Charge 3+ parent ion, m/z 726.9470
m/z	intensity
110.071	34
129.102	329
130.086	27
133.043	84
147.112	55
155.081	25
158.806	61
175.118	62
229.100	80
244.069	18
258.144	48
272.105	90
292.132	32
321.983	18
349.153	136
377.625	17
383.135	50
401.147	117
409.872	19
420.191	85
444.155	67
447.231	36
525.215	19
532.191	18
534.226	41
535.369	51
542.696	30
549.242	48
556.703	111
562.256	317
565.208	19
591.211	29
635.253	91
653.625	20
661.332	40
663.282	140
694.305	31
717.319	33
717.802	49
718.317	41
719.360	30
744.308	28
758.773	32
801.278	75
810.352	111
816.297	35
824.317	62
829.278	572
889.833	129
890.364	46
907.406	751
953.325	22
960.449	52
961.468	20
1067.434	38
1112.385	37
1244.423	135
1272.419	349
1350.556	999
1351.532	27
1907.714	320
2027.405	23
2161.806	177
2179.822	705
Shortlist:
  C[+39.9949]KEMC[+57.0215]HPGEC[+57.0215]PFNC[+57.0215]NQK (75%)
Marked peaks: 147.112 [y1], 549.242 [y4], 663.282 [y5], 810.352 [y6], 907.406 [y7], 1067.434 [y8], 534.226 [y8++], 1350.556 [y11], 744.308 [y12++], 824.317 [y13++], 889.833 [y14++], 1907.714 [y15], 272.105 [b2], 401.147 [b3], 532.191 [b4], 829.278 [b6], 1112.385 [b9], 556.703 [b9++], 1272.419 [b10], 758.773 [b12++], 129.102 [y1-H2O], 130.086 [y1-NH3], 258.144 [y2-NH3], 383.135 [b3-H2O], 801.278 [a6], 1244.423 [a10], 155.081 [int. PG], 444.155 [int. PGEC[+57.0215]], 110.071 [immonium H], 133.043 [immonium C(cam)]

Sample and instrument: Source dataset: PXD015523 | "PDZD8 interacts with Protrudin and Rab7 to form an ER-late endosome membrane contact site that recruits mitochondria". Organism: Homo sapiens. The digesting enzyme was trypsin. MS/MS acquired on Q Exactive Plus. Where isotope peaks gave a fragment's charge, it was converted to its singly charged m/z.